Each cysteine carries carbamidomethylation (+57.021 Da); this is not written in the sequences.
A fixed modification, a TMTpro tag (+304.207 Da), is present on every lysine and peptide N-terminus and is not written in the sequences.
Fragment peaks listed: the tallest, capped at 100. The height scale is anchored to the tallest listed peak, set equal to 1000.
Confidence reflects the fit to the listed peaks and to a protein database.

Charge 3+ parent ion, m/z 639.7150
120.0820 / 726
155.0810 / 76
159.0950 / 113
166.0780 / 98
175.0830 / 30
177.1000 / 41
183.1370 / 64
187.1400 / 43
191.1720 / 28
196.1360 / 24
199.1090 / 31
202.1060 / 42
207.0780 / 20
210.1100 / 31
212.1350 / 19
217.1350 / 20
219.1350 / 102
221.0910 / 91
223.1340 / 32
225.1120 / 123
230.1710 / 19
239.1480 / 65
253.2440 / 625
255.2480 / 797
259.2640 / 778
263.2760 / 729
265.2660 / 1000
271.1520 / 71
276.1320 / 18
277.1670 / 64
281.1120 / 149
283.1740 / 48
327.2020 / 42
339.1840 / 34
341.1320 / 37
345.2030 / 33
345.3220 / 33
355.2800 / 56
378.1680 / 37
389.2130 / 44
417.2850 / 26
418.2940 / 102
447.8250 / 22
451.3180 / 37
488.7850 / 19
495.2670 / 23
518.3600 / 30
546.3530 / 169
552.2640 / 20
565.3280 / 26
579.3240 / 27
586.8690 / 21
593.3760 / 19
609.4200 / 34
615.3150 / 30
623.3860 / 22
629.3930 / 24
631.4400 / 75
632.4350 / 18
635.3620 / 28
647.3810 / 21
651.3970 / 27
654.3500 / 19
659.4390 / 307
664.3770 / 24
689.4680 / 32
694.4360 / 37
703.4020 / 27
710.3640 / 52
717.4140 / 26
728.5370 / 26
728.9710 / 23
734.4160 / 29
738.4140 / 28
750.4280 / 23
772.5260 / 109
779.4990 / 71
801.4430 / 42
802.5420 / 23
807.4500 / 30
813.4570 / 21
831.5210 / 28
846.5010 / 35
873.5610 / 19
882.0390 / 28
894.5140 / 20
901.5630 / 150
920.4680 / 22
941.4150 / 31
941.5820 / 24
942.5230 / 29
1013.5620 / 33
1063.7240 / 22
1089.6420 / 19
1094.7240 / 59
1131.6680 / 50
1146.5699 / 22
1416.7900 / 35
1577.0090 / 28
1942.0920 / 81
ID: LQILEM[+15.9949]PLAHK (0.90)
Theoretical neutral mass: 1916.1414 Da
Error: -9.5 ppm
Intensity explained: 11%
Precursor neutral mass: 1916.123 Da
What each peak is: b(1)+ = 418.29 | y(1)+ = 451.32 | a(2)+ = 518.36 | b(2)+ = 546.35 | a(3)+ = 631.44 | b(3)+ = 659.44 | y(10)++ = 750.43 | b(4)+ = 772.53 | b(5)+ = 901.56

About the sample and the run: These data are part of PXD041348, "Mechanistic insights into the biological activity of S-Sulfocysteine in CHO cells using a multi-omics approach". The specimen is from Cricetulus griseus. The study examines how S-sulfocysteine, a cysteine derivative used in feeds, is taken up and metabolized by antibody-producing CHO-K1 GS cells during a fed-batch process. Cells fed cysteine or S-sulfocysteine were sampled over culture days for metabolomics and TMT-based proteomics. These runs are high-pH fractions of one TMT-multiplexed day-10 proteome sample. Sample conditions: run type: fraction series; strain: CHO-K1 GS; material: cells; extract: tryptic peptides, high pH reversed-phase fraction; fraction: fraction 3. Cleaved with trypsin. The data come from timsTOF Pro.